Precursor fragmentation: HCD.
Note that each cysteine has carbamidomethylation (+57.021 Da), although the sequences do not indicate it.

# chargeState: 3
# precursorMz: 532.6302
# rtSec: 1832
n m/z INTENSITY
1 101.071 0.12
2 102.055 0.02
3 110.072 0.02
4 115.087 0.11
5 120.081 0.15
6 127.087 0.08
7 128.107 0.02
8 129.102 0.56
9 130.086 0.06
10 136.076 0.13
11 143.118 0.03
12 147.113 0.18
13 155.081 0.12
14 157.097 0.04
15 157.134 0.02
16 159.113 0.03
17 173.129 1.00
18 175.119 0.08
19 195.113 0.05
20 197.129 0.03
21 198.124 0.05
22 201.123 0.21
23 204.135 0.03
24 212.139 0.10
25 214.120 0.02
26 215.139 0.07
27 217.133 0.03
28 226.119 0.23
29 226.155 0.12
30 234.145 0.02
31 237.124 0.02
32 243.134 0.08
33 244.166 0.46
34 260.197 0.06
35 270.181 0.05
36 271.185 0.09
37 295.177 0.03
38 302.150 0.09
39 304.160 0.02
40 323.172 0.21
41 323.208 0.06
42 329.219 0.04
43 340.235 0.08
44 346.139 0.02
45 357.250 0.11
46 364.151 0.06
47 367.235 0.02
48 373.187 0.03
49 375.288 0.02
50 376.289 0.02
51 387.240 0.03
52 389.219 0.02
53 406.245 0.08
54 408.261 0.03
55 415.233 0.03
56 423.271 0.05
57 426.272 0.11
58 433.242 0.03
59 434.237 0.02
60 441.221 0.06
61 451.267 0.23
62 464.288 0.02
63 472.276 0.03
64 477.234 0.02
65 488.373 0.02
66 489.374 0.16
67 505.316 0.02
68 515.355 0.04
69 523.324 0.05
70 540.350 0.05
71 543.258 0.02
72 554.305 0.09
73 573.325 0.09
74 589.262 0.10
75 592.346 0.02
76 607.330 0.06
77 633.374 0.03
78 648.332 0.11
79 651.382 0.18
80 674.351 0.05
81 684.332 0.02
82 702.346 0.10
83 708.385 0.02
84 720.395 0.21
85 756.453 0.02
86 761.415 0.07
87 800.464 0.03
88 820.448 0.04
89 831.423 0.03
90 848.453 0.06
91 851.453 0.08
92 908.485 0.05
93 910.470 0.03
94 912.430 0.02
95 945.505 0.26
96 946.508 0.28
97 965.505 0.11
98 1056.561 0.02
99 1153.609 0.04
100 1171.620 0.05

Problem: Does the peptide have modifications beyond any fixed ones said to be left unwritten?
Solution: The answer is no.

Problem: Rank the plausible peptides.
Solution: SLKPPQPQFTDLPK - 99%

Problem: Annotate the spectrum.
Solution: 173.129 is a2+, 129.102 is y1-H2O+, 244.166 is y2+, 946.508 is y8+ M+1, 945.505 is y8+, 451.267 is internal KPPQ, 201.123 is b2+, 720.395 is y6+, 323.172 is internal PPQ, 147.113 is y1+, 651.382 is b6+, 120.081 is immonium F, 101.071 is immonium Q, 226.155 is y2-H2O+, 426.272 is b4+, 357.250 is y3+, 589.262 is internal PQFTD, 702.346 is internal PQFTDL, 573.325 is y5+, 848.453 is y7+, 323.208 is internal KPP, 364.151 is internal FTD, 130.086 is y1-NH3+, 523.324 is b5+, 329.219 is b3+, 633.374 is b6-H2O+, 373.187 is internal PQF, 831.423 is y7-NH3+, 472.276 is y4+, 408.261 is b4-H2O+, 477.234 is internal FTDL, 346.139 is internal FTD-H2O, 505.316 is b5-H2O+